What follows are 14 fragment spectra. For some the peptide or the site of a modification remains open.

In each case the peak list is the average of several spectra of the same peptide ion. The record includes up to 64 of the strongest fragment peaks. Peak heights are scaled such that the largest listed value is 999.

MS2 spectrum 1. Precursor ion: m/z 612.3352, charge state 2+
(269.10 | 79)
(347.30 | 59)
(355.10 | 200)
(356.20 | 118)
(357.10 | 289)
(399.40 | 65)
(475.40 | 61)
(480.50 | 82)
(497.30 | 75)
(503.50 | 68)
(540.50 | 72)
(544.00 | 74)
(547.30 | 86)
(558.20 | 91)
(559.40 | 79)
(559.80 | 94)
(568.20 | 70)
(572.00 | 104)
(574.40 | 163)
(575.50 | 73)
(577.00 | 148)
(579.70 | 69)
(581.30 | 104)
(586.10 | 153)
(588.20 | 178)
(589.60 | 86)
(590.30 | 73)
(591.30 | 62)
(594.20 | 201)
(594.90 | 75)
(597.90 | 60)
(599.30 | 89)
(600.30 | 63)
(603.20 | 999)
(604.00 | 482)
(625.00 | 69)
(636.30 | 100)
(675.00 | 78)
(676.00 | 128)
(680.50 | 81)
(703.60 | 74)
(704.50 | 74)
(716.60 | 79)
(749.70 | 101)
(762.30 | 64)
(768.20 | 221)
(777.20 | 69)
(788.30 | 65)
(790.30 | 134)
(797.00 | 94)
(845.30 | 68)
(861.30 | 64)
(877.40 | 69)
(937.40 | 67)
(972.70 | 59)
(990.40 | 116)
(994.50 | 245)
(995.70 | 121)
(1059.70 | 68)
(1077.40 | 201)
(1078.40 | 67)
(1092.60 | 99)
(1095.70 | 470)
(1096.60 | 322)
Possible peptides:
* KTGFSDLQISK	0.99
What each peak is: 269.10 b3-18 | 347.30 y3 | 475.40 y4 | 588.20 y5 | 603.20 precursor-18^2 | 636.30 b6 | 790.30 y7 | 877.40 b8 | 937.40 y8 | 990.40 b9 | 994.50 y9 | 1077.40 b10 | 1095.70 y10 | 1096.60 y10+i

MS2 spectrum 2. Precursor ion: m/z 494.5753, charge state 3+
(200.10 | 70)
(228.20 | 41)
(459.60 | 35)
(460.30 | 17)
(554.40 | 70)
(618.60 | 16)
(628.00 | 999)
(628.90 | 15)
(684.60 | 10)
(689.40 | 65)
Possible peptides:
* NIFFWEWFHR	0.90
What each peak is: 200.10 a2 | 228.20 b2 | 554.40 y7^2 | 628.00 y8^2

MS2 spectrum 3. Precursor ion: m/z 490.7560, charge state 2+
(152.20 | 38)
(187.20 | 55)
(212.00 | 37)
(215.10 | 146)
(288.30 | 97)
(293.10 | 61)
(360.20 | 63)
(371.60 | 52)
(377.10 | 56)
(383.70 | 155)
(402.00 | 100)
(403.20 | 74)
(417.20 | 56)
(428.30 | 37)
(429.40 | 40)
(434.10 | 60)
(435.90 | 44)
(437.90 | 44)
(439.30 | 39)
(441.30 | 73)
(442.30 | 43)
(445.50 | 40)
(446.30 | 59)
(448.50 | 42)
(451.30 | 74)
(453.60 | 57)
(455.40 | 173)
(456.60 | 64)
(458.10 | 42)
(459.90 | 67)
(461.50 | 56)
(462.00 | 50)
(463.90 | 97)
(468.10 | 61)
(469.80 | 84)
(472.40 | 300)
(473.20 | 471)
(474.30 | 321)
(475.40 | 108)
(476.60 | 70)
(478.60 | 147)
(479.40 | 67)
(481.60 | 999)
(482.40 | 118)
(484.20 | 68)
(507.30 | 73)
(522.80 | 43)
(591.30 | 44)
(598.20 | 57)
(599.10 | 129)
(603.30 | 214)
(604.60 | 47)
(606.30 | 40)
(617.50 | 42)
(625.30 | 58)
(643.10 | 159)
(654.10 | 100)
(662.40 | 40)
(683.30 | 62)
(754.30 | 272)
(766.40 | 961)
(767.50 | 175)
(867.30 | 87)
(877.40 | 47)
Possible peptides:
* LTYEGELR	0.99
What each peak is: 187.20 a2 | 215.10 b2 | 288.30 y2 | 360.20 b3-18 | 383.70 y6^2 | 417.20 y3 | 474.30 y4 | 475.40 y4+i | 481.60 precursor-18^2 | 507.30 b4 | 603.30 y5 | 766.40 y6 | 767.50 y6+i | 867.30 y7

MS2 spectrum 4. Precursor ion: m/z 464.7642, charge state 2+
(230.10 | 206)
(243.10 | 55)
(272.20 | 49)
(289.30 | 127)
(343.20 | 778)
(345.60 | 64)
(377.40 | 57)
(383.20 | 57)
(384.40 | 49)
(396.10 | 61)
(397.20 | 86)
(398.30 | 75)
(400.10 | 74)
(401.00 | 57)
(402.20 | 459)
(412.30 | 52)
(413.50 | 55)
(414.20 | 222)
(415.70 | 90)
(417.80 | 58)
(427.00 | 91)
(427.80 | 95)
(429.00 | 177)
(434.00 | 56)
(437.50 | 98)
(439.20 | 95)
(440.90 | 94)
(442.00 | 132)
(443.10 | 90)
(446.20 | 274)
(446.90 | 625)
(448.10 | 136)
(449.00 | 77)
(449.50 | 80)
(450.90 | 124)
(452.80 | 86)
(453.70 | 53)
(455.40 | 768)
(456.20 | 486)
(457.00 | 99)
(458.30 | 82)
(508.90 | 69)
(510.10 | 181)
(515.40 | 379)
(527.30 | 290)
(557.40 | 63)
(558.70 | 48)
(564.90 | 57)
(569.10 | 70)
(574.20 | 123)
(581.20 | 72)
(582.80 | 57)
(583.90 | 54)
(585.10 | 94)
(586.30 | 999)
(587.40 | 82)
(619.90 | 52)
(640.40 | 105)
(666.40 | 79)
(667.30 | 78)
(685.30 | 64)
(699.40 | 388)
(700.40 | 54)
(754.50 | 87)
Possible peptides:
* NDIAIINR	0.99
What each peak is: 230.10 b2 | 272.20 y2-17 | 289.30 y2 | 343.20 b3 | 397.20 b4-17 | 402.20 y3 | 414.20 b4 | 455.40 precursor-18^2 | 515.40 y4 | 527.30 b5 | 586.30 y5 | 587.40 y5+i | 640.40 b6 | 699.40 y6 | 700.40 y6+i | 754.50 b7

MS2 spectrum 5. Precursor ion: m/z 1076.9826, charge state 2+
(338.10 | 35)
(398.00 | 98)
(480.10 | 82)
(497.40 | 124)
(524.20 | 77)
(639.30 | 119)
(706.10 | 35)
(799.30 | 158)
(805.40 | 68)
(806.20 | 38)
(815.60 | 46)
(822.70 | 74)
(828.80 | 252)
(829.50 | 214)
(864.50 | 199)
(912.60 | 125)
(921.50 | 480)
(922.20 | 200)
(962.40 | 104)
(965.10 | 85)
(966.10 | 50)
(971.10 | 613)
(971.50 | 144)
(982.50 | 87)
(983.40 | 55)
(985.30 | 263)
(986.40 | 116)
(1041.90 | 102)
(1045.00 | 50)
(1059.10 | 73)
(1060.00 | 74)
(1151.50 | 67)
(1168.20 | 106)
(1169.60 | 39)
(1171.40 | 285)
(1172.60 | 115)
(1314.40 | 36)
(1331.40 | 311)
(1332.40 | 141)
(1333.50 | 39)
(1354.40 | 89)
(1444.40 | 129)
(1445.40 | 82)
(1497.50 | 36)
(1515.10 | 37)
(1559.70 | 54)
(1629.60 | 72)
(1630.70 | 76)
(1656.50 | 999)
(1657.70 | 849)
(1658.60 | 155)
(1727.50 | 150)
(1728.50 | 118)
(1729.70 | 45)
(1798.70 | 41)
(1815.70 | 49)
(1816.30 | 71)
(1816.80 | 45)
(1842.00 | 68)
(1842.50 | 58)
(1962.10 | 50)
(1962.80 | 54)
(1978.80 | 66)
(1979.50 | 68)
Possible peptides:
* LVVNAPDLC[+57.0215]GEWC[+57.0215]DWYR	0.99
What each peak is: 338.10 y2 | 398.00 a4 | 480.10 b5-17 | 497.40 b5 | 524.20 y3 | 639.30 y4 | 799.30 y5 | 805.40 b8-17 | 828.80 y12^2 | 864.50 y13^2 | 921.50 y14^2 | 971.10 y15^2 | 982.50 b9 | 983.40 b9+i | 985.30 y6 | 986.40 y6+i | 1151.50 b11-17 | 1171.40 y8 | 1172.60 y8+i | 1314.40 y9-17 | 1331.40 y9 | 1332.40 y9+i | 1354.40 b12 | 1444.40 y10 | 1445.40 y10+i | 1497.50 b13-17 | 1559.70 y11 | 1629.60 b14 | 1630.70 b14+i | 1656.50 y12 | 1657.70 y12+i | 1727.50 y13 | 1728.50 y13+i | 1798.70 b15-17 | 1815.70 b15 | 1978.80 b16

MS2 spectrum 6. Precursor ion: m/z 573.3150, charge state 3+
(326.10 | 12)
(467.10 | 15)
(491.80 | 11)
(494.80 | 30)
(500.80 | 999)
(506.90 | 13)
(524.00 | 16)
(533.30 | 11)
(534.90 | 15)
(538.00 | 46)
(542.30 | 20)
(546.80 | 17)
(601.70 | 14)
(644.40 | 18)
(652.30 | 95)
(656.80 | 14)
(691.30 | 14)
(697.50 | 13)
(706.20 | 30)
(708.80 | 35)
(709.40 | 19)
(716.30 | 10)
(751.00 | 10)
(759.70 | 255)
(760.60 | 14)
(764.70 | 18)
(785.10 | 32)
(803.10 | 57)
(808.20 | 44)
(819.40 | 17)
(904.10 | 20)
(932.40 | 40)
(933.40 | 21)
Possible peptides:
* LSTLTNAHNVM[+15.9949]LFLK	0.90
What each peak is: 500.80 y13-18^3 or y8-17^2 | 652.30 y11^2 | 708.80 y12^2 | 759.70 y13^2 | 803.10 y14^2

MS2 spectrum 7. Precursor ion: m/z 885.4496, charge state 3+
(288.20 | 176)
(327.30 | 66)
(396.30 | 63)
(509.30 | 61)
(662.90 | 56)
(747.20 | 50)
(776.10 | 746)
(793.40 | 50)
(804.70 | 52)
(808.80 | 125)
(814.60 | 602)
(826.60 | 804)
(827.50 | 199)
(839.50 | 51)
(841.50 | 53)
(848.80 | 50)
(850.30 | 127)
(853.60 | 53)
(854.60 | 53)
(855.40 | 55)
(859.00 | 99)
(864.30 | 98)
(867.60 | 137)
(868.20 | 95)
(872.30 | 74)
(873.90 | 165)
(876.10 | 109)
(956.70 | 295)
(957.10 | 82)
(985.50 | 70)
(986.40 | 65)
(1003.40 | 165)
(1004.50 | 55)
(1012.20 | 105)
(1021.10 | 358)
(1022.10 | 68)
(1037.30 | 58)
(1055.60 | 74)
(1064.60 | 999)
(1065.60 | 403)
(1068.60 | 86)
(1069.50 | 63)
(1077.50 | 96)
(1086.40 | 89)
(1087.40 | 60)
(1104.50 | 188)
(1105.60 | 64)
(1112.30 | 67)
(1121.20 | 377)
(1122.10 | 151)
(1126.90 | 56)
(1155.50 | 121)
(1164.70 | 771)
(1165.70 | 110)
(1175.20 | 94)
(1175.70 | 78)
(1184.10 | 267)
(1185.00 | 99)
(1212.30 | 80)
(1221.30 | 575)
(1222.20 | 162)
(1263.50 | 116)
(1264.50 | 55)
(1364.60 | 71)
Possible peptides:
* NVLSLSEM[+15.9949]ITPEDEGALSHLVDIR	0.99
What each peak is: 288.20 y2 | 327.30 b3 | 396.30 b4-18 | 509.30 b5-18 | 662.90 y12^2 | 776.10 y14^2 | 814.60 y22^3 | 826.60 y15^2 | 839.50 y7 | 872.30 b8-18 | 873.90 y16-18^2 | 956.70 y17^2 | 985.50 b9-18 | 1003.40 b9 | 1004.50 b9+i | 1021.10 y18^2 | 1055.60 y19-18^2 | 1064.60 y19^2 | 1077.50 b20^2 | 1086.40 b10-18 | 1104.50 b10 | 1105.60 b10+i | 1121.20 y20^2 | 1155.50 y21-18^2 | 1164.70 y21^2 | 1175.20 b22-18^2 | 1184.10 b22^2 | 1212.30 y22-18^2 | 1221.30 y22^2

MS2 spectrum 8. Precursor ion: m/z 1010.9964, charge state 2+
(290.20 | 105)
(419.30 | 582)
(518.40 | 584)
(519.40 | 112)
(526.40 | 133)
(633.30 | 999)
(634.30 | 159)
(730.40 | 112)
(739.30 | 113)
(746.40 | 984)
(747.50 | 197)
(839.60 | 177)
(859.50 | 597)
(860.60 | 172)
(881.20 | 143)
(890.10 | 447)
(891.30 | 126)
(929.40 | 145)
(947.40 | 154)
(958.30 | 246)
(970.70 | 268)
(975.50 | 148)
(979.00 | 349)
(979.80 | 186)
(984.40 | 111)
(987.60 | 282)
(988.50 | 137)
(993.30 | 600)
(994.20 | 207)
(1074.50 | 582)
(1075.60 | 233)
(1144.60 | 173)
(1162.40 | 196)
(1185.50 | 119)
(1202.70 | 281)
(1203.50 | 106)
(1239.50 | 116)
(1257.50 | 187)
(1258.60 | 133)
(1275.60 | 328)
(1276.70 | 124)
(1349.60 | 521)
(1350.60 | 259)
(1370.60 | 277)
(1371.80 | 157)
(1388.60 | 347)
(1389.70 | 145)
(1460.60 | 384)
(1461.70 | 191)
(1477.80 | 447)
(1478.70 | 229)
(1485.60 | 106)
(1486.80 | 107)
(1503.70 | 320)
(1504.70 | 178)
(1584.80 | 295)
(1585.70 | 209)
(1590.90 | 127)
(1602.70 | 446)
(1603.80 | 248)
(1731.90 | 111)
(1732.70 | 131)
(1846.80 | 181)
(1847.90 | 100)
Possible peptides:
* LETSIQM[+15.9949]QSQILDVEDR	0.99
What each peak is: 290.20 y2 | 419.30 y3 | 518.40 y4 | 519.40 y4+i | 526.40 b5-18 | 633.30 y5 | 634.30 y5+i | 739.30 y12^2 | 746.40 y6 | 747.50 y6+i | 839.60 y14^2 | 859.50 y7 | 860.60 y7+i | 881.20 y15-18^2 | 890.10 y15^2 | 929.40 b8-18 | 947.40 b8 | 987.60 y8 | 988.50 y8+i | 1074.50 y9 | 1075.60 y9+i | 1144.60 b10-18 | 1162.40 b10 | 1185.50 y10-17 | 1202.70 y10 | 1203.50 y10+i | 1257.50 b11-18 | 1275.60 b11 | 1276.70 b11+i | 1349.60 y11 | 1350.60 y11+i | 1370.60 b12-18 | 1388.60 b12 | 1389.70 b12+i | 1477.80 y12 | 1478.70 y12+i | 1485.60 b13-18 | 1486.80 b13-17 | 1503.70 b13 | 1504.70 b13+i | 1584.80 b14-18 | 1585.70 b14-18+i | 1590.90 y13 | 1602.70 b14 | 1603.80 b14+i | 1731.90 b15 | 1846.80 b16 | 1847.90 b16+i

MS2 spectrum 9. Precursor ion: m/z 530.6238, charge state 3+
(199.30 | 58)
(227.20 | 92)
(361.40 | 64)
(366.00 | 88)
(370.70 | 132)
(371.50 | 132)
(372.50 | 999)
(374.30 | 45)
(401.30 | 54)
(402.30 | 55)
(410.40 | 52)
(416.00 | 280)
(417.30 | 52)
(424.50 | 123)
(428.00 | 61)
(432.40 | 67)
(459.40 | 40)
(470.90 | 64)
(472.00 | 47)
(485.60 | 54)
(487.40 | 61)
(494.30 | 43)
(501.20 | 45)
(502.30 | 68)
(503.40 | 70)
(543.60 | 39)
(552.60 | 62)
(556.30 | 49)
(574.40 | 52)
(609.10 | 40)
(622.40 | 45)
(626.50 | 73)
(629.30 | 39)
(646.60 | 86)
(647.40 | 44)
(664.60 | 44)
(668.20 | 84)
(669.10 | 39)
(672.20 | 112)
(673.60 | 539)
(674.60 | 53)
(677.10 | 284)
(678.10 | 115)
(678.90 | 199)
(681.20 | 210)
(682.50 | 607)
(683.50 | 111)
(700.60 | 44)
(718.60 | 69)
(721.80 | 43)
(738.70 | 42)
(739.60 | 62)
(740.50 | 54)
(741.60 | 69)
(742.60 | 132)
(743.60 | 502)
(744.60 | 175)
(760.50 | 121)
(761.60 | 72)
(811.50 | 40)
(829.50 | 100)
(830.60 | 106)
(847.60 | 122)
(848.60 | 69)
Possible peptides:
* LLLM[+15.9949]QQSVDTLANK	0.40
What each peak is: 199.30 a2 | 227.20 b2 | 372.50 b6^2 or y7-17^2 | 416.00 b7^2 | 424.50 y8^2 | 487.40 b4 | 552.60 y10^2 | 673.60 y12-18^2 | 682.50 y12^2 | 743.60 b6 | 744.60 b6+i | 760.50 y7 | 761.60 y7+i | 830.60 b7 | 847.60 y8 | 848.60 y8+i

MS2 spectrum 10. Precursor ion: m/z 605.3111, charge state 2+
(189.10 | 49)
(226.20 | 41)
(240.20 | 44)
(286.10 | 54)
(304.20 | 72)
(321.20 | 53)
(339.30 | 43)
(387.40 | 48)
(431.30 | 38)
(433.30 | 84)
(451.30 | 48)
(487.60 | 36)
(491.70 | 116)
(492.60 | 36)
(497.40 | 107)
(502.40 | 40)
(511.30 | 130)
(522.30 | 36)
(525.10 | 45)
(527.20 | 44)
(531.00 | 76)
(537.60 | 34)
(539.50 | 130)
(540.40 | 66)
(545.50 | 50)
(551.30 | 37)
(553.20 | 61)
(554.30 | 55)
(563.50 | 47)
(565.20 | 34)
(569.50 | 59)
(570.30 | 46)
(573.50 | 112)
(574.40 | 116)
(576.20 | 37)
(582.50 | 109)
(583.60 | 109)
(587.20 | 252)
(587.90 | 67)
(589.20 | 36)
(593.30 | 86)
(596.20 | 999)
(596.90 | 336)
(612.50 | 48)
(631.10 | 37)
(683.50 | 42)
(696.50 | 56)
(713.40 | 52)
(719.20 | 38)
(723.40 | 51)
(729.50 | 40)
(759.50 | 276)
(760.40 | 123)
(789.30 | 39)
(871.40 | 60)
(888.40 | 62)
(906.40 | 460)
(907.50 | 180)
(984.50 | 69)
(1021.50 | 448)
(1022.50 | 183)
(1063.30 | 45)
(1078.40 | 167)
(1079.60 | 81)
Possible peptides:
* KPLGTDFFDGL	0.99
What each peak is: 189.10 y2 | 226.20 b2 | 286.10 y3-18 | 304.20 y3 | 321.20 b3-18 | 339.30 b3 | 433.30 y4-18 | 451.30 y4 | 497.40 b5 | 511.30 b9^2 | 596.20 precursor-18^2 | 612.50 b6 | 713.40 y6 | 759.50 b7 | 760.40 b7+i | 871.40 y8 | 888.40 b8-18 | 906.40 b8 | 907.50 b8+i | 984.50 y9 | 1021.50 b9 | 1022.50 b9+i | 1078.40 b10 | 1079.60 b10+i

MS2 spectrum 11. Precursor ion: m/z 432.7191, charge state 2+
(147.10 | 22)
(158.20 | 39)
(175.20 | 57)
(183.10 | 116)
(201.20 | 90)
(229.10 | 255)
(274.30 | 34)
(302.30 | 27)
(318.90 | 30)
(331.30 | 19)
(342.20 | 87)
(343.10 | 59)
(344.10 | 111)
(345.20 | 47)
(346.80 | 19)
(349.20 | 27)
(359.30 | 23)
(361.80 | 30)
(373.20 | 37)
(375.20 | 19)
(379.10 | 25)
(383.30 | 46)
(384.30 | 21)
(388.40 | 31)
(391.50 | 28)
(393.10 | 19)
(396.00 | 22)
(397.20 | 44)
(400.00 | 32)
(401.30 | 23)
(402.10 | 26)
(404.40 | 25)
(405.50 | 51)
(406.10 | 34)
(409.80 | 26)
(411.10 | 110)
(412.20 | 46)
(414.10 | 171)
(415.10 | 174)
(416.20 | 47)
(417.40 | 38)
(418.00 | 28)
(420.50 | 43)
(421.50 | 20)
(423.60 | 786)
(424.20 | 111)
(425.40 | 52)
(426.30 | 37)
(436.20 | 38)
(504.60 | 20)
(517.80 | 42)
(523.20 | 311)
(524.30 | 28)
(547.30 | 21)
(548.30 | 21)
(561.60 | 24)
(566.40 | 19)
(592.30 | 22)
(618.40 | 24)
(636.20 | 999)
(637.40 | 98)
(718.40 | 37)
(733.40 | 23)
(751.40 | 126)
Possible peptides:
* LDLSSSDK	0.99
What each peak is: 147.10 y1 | 201.20 a2 | 229.10 b2 | 342.20 b3 | 349.20 y3 | 411.10 b4-18 | 423.60 precursor-18^2 | 436.20 y4 | 523.20 y5 | 524.30 y5+i | 636.20 y6 | 718.40 b7 | 733.40 y7-18 | 751.40 y7

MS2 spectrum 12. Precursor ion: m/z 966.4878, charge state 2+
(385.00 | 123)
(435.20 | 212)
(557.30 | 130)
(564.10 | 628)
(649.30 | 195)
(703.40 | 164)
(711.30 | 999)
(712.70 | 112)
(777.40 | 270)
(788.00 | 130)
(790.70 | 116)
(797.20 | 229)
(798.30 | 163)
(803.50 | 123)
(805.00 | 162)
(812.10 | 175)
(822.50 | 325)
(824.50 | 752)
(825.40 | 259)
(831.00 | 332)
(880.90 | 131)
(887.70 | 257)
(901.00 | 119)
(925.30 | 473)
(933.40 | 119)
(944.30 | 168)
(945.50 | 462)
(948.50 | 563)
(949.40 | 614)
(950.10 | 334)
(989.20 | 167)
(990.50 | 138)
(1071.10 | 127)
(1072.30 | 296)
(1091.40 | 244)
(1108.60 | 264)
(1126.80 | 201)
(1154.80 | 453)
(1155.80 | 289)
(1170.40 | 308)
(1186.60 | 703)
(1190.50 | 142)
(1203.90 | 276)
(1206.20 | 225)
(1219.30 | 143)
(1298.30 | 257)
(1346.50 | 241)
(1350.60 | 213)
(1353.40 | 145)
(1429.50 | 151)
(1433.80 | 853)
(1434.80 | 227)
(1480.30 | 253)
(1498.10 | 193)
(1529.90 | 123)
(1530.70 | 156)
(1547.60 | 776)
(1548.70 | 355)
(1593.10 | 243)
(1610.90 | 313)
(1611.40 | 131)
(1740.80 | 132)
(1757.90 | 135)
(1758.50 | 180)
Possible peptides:
* SALINSC[+57.0215]NFTLFELFR	0.99
What each peak is: 385.00 b4 | 435.20 y3 | 564.10 y4 | 711.30 y5 | 824.50 y6 | 825.40 y6+i | 831.00 y13^2 | 887.70 y14^2 | 925.30 y7 | 990.50 b9-17 | 1072.30 y8 | 1091.40 b10-17 | 1108.60 b10 | 1186.60 y9 | 1346.50 y10 | 1350.60 b12-18 | 1433.80 y11 | 1434.80 y11+i | 1530.70 y12-17 | 1547.60 y12 | 1548.70 y12+i | 1610.90 b14 | 1740.80 b15-17 | 1757.90 b15

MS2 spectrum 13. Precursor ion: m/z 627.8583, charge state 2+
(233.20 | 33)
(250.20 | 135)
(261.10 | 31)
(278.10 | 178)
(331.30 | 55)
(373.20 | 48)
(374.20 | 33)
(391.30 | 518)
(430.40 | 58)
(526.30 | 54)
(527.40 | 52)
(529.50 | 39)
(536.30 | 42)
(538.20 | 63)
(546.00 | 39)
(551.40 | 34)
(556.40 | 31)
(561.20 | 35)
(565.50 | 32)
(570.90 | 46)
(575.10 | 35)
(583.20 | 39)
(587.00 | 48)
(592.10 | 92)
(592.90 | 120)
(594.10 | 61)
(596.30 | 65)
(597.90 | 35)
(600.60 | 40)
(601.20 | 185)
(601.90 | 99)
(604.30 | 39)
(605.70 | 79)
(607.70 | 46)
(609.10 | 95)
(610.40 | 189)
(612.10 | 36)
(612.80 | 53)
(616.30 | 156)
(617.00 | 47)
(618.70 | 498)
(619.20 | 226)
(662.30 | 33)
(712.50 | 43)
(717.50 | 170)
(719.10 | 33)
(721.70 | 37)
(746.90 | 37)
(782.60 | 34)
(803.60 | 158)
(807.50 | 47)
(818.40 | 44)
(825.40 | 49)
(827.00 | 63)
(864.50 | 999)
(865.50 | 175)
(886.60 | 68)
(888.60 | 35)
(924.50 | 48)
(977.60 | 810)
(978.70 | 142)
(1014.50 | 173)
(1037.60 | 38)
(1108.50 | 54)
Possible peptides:
* NYIFTSVVLAK	0.99
What each peak is: 250.20 a2 | 261.10 b2-17 | 278.10 b2 | 331.30 y3 | 373.20 b3-18 | 391.30 b3 | 430.40 y4 | 529.50 y5 | 538.20 b4 | 616.30 y6 | 618.70 precursor-18^2 | 717.50 y7 | 807.50 b7-18 | 825.40 b7 | 864.50 y8 | 865.50 y8+i | 924.50 b8 | 977.60 y9 | 978.70 y9+i | 1037.60 b9 | 1108.50 b10

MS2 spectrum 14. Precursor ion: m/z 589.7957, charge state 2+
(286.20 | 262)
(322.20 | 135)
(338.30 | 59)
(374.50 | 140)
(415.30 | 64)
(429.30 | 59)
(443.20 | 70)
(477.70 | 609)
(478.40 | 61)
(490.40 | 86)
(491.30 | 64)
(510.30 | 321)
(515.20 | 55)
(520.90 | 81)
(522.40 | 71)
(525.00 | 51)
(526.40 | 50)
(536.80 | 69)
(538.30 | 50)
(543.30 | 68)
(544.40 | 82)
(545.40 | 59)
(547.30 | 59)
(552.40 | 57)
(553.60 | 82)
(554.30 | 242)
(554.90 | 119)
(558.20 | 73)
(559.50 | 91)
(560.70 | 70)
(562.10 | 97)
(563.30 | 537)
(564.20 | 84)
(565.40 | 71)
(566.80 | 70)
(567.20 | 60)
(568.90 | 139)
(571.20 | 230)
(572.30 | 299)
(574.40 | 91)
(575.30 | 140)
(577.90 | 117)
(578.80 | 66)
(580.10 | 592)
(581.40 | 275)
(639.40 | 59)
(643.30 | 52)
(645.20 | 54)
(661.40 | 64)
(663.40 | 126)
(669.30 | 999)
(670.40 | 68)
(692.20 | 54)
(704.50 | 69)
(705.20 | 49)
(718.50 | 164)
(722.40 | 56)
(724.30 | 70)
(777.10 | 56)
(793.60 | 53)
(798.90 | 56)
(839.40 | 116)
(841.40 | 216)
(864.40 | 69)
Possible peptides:
* Q[-17.0265]IIGDPSYFR	0.98
What each peak is: 322.20 y2 | 338.30 b3 | 477.70 y8^2 | 510.30 b5 | 554.30 y4-18 | 572.30 y4 | 669.30 y5 | 670.40 y5+i | 839.40 b8-18 | 841.40 y7

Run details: Source species: Schizosaccharomyces pombe. Fragmentation type: CID. Low-resolution MS/MS; allow 0.5 m/z on fragment masses.